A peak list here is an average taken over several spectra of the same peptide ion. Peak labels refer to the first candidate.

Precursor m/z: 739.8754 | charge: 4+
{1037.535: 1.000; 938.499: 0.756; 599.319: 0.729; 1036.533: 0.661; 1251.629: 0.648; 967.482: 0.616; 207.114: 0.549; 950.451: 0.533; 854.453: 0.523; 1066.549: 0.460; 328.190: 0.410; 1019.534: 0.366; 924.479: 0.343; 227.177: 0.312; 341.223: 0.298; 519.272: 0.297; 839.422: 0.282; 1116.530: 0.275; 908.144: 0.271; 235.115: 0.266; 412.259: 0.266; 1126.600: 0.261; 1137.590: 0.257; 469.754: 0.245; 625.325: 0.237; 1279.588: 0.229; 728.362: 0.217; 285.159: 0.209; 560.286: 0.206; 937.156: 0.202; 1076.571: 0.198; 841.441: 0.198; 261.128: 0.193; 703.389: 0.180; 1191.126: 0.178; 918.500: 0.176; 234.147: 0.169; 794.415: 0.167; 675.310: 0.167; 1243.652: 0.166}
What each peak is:
y3++: 207.114
y4: 560.286
y5: 675.310
y10: 1243.652
y15++: 854.453
y16++: 918.500
y18++: 1019.534
y20++: 1126.600
y21++: 1191.126
y21+++: 794.415
y25+++: 908.144
y26+++: 937.156
b2: 235.115
b12++: 625.325
internal-GNL: 285.159
Match: FSGGNLETLSDKPGNPVQQALKDFHEK
Match probability: 90%
Modifications: none
Explained intensity: 29%
Protein's organism: Escherichia coli
Order not shown by the fragments: G3-L6, T8-L9, S10-D11, P13-V17, Q18-K22, H25-K27

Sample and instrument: Sample species: Escherichia coli. Peptide fragmentation: HCD.